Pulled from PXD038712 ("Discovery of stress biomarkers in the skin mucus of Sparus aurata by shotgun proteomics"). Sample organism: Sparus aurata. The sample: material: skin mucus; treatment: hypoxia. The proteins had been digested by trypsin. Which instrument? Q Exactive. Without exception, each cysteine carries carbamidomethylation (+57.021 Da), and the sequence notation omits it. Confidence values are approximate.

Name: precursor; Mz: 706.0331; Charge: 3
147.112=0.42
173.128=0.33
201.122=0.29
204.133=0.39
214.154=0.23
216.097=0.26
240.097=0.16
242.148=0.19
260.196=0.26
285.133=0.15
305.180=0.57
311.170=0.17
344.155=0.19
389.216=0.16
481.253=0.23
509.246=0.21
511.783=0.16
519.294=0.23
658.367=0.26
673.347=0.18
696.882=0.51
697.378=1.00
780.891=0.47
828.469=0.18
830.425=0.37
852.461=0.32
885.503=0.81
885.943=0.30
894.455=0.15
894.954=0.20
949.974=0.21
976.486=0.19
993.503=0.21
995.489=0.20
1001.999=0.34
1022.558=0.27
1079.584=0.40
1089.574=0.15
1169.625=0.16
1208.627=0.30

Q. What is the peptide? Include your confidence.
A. ISQQVSGAHEGGIFSVCVLK [high]

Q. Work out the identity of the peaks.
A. 147.112 = y1+, 173.128 = a2+, 201.122 = b2+, 216.097 = internal-SQ, 260.196 = y2+, 311.170 = b3-H2O+, 344.155 = internal-SQQ, 511.783 = y9++, 519.294 = y4+, 673.347 = y12++, 780.891 = y15++, 830.425 = y16++, 852.461 = y7+, 885.943 = y17-NH3++, 894.455 = y17++, 894.954 = y17++ isotope, 949.974 = y18-NH3++, 976.486 = b19-H2O++, 1001.999 = y19++, 1022.558 = y9+, 1079.584 = y10+, 1208.627 = y11+

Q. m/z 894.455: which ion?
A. m/z 894.455: y17++, the last 17 residues (QVSGAHEGGIFSVCVLK), charge 2+.

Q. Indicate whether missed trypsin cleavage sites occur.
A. Zero.